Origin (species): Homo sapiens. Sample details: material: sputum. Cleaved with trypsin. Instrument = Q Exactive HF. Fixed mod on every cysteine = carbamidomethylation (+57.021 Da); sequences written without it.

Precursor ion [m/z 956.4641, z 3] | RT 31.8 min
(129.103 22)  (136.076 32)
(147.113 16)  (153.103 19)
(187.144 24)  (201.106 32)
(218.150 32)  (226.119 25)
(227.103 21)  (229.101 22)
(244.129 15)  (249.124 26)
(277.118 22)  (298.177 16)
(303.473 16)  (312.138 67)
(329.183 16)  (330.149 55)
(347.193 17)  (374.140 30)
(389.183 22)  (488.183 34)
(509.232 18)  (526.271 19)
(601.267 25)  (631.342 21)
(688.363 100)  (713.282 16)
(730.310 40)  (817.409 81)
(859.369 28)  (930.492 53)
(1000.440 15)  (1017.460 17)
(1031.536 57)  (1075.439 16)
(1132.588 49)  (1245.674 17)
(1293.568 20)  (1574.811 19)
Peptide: EFPEM[Oxidation]NLESVTPMTLTTLEGGNLEAK
Estimated confidence: fairly high, 90%
PTMs: oxidation on M5; Elemental formula: C123H199N29O45S2; Explained intensity: 80%; Bonds covered: 12 of 25; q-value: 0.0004; Organism: Homo sapiens; Observed mass: 2866.370 Da
What each peak is: 129.103 = y1-H2O; 147.113 = y1; 201.106 = int(PM-CO); 218.150 = y2; 227.103 = int(PE); 229.101 = int(PM); 249.124 = a2; 277.118 = b2; 298.177 = int(VTP); 312.138 = int(TPM-H2O); 329.183 = y3-H2O; 330.149 = int(TPM); 347.193 = y3; 374.140 = int(PEM[Oxidation]); 488.183 = int(PEM[Oxidation]N); 601.267 = int(PEM[Oxidation]NL); 631.342 = y6; 688.363 = y7; 730.310 = int(PEM[Oxidation]NLE); 817.409 = y8; 859.369 = b7-H2O; 930.492 = y9; 1031.536 = y10; 1075.439 = b9-H2O; 1132.588 = y11; 1245.674 = y12; 1293.568 = b11; 1574.811 = y15